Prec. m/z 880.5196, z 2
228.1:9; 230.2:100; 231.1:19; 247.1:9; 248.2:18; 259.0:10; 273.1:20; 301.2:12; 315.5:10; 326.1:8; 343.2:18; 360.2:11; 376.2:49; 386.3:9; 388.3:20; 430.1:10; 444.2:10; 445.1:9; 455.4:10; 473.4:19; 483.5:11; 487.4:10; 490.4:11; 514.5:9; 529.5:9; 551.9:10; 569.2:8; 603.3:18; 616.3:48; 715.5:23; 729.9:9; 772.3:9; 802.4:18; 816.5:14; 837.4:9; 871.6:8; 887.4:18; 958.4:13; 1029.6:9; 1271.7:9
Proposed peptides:
1) [TMT6plex]-ASIDVTAAAQNIK[TMT6plex]: 99%
Modifications: a TMT 6/10/11-plex tag on the N-terminus and a TMT 6/10/11-plex tag on K13; Chemical formula: C71[13C]8H136N18[15N]2O24; Bonds covered: 11 of 12; Observed mass: 1759.025 Da
Matched peaks:
y1	376.2
y3	603.3
y5	802.4
b1	301.2
b2	388.3
b4	616.3
b5	715.5
b6	816.5
b7	887.4
b8	958.4
b9	1029.6
b11	1271.7
a1	273.1
a2	360.2
parent-H2O++	871.6

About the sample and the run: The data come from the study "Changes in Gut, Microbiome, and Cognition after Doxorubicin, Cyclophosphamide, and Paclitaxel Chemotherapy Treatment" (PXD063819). The sample comes from Mus musculus. Digest: trypsin. Data were collected on Orbitrap Eclipse. Fragment tolerance: 0.5 m/z.